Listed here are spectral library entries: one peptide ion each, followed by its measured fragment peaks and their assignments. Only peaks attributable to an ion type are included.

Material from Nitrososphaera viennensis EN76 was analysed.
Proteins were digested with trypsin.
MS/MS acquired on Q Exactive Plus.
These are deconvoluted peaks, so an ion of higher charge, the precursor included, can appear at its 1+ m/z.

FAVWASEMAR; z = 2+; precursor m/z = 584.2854
{104.053, 527} [imm M] / {120.081, 7085} [imm F] / {159.092, 2346} [imm W] / {175.119, 1119} [y1+] /
{191.118, 4675} [a2+] / {219.113, 10000} [b2+] / {258.122, 467} [WA internal] / {258.159, 511} [VW-CO internal] /
{286.155, 613} [VW internal] / {318.181, 776} [b3+] / {377.197, 1018} [y3+] / {593.273, 4099} [y5+] /
{664.308, 7974} [y6+] / {850.387, 9272} [y7+]
P(correct): 99%